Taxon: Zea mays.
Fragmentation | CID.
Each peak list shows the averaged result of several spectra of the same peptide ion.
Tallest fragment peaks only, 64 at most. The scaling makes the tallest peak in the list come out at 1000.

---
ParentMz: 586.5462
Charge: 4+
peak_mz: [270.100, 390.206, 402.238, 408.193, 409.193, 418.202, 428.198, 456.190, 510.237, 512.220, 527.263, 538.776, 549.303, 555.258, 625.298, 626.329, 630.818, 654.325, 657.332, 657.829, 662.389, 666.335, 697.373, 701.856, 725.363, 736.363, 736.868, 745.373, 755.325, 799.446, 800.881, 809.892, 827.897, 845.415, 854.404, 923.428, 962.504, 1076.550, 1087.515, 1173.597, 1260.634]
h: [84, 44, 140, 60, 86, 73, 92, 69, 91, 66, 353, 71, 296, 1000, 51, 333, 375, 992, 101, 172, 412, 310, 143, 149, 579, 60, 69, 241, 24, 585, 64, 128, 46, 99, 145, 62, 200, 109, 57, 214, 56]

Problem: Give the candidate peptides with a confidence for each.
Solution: VHGGGFVAESAASPNYHLFLNR
Certainty: 0.99
Other possibilities: n/a

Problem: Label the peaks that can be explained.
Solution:
402.238 → y3
408.193 → b5
512.220 → internal PNYH
527.263 → a6
538.776 → y8++
549.303 → y4
555.258 → b6
625.298 → b14-H2O++
626.329 → a7
630.818 → y10++
654.325 → b7
657.332 → y11-H2O++
657.829 → y11-NH3++
662.389 → y5
666.335 → y11++
697.373 → a8
701.856 → y12++
725.363 → b8
736.363 → y13-H2O++
736.868 → y13-H2O++ iso1
745.373 → y13++
799.446 → y6
800.881 → y14-H2O++
809.892 → y14++
845.415 → y15++
854.404 → b9
923.428 → b10-H2O
962.504 → y7
1076.550 → y8
1173.597 → y9
1260.634 → y10

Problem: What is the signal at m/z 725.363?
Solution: m/z 725.363 represents b8, namely the first 8 residues (VHGGGFVA), charge 1+.

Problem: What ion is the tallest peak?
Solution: The m/z 555.258 peak is b6, meaning the first 6 residues (VHGGGF), charge 1+.

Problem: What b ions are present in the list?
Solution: b5, b6, b7, b8 and b9.

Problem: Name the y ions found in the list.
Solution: y3, y4, y5, y6, y7, y8, y9, y10, y11, y12, y13, y14 and y15.